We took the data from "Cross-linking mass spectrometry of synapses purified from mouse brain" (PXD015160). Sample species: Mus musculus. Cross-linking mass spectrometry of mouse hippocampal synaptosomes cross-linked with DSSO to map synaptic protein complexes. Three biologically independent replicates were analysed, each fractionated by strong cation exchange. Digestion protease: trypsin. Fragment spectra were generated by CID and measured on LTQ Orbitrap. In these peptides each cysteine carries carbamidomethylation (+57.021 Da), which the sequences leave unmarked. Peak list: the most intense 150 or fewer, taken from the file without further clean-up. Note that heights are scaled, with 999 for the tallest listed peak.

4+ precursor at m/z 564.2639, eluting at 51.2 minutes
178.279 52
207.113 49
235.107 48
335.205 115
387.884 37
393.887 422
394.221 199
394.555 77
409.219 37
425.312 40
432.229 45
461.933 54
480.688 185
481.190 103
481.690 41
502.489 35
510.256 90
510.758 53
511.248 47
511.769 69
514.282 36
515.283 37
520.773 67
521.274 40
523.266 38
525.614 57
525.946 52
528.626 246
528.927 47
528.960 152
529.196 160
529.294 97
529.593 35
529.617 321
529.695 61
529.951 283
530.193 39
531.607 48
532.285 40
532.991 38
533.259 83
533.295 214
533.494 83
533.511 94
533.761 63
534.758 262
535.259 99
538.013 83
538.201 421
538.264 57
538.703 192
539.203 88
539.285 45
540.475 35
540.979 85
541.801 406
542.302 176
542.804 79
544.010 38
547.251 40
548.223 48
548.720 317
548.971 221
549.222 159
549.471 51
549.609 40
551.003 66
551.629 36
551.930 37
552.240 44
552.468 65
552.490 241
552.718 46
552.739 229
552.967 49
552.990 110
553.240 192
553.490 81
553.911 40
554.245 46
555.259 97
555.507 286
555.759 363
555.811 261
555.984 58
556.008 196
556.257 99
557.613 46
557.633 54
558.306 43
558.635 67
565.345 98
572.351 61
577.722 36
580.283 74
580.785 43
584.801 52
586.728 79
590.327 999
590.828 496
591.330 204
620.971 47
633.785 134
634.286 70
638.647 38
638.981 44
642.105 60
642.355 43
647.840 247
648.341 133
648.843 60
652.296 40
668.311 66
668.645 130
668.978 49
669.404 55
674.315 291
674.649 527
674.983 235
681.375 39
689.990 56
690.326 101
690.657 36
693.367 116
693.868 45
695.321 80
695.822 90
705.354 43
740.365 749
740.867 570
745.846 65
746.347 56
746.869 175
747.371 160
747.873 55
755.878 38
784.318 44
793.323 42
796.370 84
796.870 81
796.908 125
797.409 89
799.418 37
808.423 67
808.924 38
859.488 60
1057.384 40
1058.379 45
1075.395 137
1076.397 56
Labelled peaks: y_5 = 572.35 | y_6 +P = 669.40 | y_6++ = 335.21 | y_10++ = 541.80 | y_11++ +P = 590.33 | y_11+++ = 393.89 | y_12++ +D = 647.84 | y_12+++ = 432.23 | y_13++ +D = 705.35 | y_14++ +T = 755.88 | y_17+++ +HCM(+15.99) = 652.30 | y_18+++ +L = 689.99 | b_7++ = 480.69 | b_8 +D = 1075.40 | b_8++ = 538.20 | b_9++ +P = 586.73 | b_13++ = 793.32 | y_14-H2O++ = 746.87 | b_8-H2O = 1057.38 | b_8-H2O++ = 529.20 | b_9-H2O++ = 577.72 | b_13-H2O++ = 784.32 | int PPTTN = 511.25 | y_11+++ 13C = 394.22 | y_11+++ 13C2 = 394.56 | b_7++ 13C = 481.19 | b_7++ 13C2 = 481.69 | b_8++ 13C = 538.70 | b_8++ 13C2 = 539.20 | y_10++ 13C = 542.30 | y_10++ 13C2 = 542.80 | y_11++ 13C = 590.83 | y_11++ 13C2 = 591.33 | y_12++ 13C = 648.34 | y_12++ 13C2 = 648.84 | y_18+++ 13C = 690.33 | y_18+++ 13C2 = 690.66 | y_14-H2O++ 13C = 747.37 | y_14-H2O++ 13C2 = 747.87 | b_8-H2O 13C = 1058.38 | b_8 13C = 1076.40
Possible peptides:
#1 WLHCM(+15.99)TDDPPTTNPPTARK (prob. 0.98)
Modifications: oxidation on M5
Molecular formula: C96H148N28O31S2
Theoretical neutral mass: 2253.0307 Da
Intensity explained: 35%
Bonds covered: 9 of 18
Species: Mus musculus
Precursor neutral mass: 2253.026 Da
Order taken from the database: H3-M5, P10-N13, P15-K19